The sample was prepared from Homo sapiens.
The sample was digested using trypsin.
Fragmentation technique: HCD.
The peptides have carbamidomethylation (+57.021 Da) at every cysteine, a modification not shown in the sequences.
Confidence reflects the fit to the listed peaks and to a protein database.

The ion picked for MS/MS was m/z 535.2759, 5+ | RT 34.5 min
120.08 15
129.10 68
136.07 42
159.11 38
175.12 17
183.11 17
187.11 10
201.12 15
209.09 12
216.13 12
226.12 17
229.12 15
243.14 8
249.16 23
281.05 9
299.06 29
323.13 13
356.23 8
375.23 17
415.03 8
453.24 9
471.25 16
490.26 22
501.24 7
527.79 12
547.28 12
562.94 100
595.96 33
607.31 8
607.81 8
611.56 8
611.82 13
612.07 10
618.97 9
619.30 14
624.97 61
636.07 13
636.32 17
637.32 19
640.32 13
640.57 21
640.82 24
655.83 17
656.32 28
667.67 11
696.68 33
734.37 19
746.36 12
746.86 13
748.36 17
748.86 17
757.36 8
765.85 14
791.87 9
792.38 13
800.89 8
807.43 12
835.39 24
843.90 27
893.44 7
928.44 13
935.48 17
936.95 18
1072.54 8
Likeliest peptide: LDNKLSKSVSSGYNFRFARYYR selected as M+1 [85%]; or LDN(deam)KLSKSVSSGYNFRFARYYR [5%]
Either deamidation, or the instrument picked a heavier isotope.
Formula: C121H183N35O34
Calculated monoisotopic mass: 2670.3667 Da
Share of listed intensity explained: 53%
Organism: Homo sapiens
Stretches of unproven order: L1-D2, N3-K4, S10-R19
Peak annotations (first sequence): y1 (175.12); y3 (501.24); y13 2+ (843.90); y13 3+ (562.94); y14 2+ (893.44); y14 3+ (595.96); y15 2+ (936.95); y15 3+ (624.97); y16 3+ (667.67); y17 3+ (696.68); y18 3+ (734.37); b2 (229.12); b4 (471.25); y11-NH3 2+ (748.36); y12-NH3 2+ (791.87); y13-NH3 2+ (835.39); y15-NH3 2+ (928.44); b4-H2O (453.24); b10-H2O 2+ (527.79); a2 (201.12); int SV-CO (159.11); int SV (187.11); int SK (216.13); int NK (243.14); int NKL (356.23); imm. F (120.08); imm. Y (136.07); y11-NH3 2+ isotope (748.86); y12-NH3 2+ isotope (792.38)